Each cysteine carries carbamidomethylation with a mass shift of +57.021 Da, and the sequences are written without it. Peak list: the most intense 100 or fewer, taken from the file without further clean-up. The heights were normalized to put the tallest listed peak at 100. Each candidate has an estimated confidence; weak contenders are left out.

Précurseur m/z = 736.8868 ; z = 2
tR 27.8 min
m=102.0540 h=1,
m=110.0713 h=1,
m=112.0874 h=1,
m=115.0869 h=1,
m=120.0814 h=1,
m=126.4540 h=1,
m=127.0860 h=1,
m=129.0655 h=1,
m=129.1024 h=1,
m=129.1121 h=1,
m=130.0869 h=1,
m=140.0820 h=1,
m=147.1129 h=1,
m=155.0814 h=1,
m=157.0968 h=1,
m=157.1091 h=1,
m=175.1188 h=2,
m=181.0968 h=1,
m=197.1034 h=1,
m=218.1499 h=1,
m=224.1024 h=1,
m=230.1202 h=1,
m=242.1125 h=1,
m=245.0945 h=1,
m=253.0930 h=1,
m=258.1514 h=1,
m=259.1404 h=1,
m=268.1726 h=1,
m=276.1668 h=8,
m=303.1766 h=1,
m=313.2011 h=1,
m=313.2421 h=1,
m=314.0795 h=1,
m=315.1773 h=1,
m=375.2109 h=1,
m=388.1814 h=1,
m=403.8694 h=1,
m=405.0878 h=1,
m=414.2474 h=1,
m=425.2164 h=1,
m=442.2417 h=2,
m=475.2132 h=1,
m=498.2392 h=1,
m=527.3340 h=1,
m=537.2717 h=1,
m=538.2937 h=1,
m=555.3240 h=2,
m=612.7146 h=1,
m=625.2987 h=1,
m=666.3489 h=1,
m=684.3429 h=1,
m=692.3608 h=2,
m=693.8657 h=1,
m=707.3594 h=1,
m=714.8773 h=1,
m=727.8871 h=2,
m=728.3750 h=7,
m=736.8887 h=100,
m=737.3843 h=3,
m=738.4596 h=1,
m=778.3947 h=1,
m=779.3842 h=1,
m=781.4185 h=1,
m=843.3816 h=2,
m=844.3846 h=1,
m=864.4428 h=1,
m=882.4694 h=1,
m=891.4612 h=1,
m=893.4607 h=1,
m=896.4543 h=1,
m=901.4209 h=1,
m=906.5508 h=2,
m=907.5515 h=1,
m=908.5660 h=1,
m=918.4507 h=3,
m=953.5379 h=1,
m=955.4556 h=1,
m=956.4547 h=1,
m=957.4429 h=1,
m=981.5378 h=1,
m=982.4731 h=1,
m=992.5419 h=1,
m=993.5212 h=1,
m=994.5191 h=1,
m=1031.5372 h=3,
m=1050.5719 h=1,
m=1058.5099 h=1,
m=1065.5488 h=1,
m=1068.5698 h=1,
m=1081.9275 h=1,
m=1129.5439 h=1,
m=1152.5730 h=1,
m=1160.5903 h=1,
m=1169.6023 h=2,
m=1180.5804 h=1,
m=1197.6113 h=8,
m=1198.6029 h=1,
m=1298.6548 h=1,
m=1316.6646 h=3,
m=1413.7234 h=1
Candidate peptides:
1. RGVEIPETVSETR - 99%
Modified residues: none
Calculated monoisotopic mass: 1471.7631 Da
Mass error: -2.7 ppm
Backbone bonds with an ion: 10 of 12
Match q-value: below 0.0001
Protein's organism: Sordaria macrospora
Peak annotations:
m/z 102.0540: imm(E)
m/z 112.0874: imm(R-17)
m/z 129.1024: internal GV-28
m/z 129.1121: a(1)
m/z 157.0968: internal GV
m/z 157.1091: y(1)-18
m/z 175.1188: y(1)
m/z 197.1034: b(2)-17
m/z 259.1404: y(2)-17
m/z 276.1668: y(2)
m/z 313.2011: b(3)
m/z 388.1814: y(3)-17
m/z 414.2474: a(4)
m/z 425.2164: b(4)-17
m/z 442.2417: b(4)
m/z 475.2132: y(4)-17
m/z 527.3340: a(5)
m/z 538.2937: b(5)-17
m/z 555.3240: b(5)
m/z 692.3608: y(6)
m/z 727.8871: parent-18^2
m/z 728.3750: parent-17^2
m/z 736.8887: parent^2
m/z 737.3843: parent^2 iso1
m/z 781.4185: b(7)
m/z 882.4694: b(8)
m/z 901.4209: y(8)-17
m/z 918.4507: y(8)
m/z 953.5379: a(9)
m/z 981.5378: b(9)
m/z 1031.5372: y(9)
m/z 1068.5698: b(10)
m/z 1160.5903: y(10)
m/z 1180.5804: b(11)-17
m/z 1197.6113: b(11)
m/z 1298.6548: b(12)
m/z 1316.6646: y(12)

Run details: This one is from Sordaria macrospora. Sample details: strain: R19027 (wild type); genotype: wild type; genome: PRJNA391581; material: mycelium; time: 7 days; medium: BMM liquid medium; method: trypsin digestion, pH 8. Proteins were digested with trypsin.